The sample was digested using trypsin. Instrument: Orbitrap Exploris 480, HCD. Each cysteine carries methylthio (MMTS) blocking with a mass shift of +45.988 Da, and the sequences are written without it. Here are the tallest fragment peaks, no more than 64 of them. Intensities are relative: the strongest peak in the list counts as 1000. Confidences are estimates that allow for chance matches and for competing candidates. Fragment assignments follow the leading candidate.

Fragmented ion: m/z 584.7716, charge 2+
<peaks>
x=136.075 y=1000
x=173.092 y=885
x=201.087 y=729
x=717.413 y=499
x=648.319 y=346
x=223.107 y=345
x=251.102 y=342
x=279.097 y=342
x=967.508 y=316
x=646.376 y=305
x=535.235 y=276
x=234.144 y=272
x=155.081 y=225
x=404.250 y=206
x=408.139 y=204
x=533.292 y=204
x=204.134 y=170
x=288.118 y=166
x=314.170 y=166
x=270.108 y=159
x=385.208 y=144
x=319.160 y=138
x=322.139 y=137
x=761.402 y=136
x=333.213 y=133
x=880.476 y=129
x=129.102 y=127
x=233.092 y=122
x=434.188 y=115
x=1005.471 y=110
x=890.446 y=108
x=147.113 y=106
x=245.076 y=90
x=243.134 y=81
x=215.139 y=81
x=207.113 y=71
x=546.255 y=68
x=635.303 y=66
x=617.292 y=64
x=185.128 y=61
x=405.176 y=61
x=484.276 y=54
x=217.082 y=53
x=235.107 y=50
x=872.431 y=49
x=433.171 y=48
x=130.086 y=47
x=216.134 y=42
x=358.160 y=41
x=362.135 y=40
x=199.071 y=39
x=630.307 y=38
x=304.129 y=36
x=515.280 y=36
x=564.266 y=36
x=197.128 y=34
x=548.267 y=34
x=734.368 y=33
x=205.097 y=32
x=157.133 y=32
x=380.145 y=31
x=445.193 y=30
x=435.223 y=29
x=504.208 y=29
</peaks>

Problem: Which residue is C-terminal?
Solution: Lysine (K)

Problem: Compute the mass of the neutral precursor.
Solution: It is 1167.529 Da, since (m/z − 1.00728) × 2 gives that value.

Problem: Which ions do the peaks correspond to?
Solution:
- Imm-Y, 136.075
- y6+, 648.319
- a2+, 251.102
- b2+, 279.097
- y5+, 535.235
- b3+, 408.139
- y2+, 204.134
- y3+, 319.160
- y7+, 761.402
- y1-H2O+, 129.102
- y4+, 434.188
- y9+, 1005.471
- y8+, 890.446
- y1+, 147.113
- y8-H2O+, 872.431
- y1-NH3+, 130.086
- DEI internal, 358.160
- y6-H2O+, 630.307
- a3+, 380.145
- LTDD internal, 445.193

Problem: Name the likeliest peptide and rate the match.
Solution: YDEILTDDGK (prob. 0.99)

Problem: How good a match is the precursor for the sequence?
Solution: The mass error is -0.8 ppm, as the calculated m/z is 584.7721.

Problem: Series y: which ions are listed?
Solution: y1, y2, y3, y4, y5, y6, y7, y8 and y9.

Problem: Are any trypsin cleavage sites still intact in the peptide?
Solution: Zero missed sites.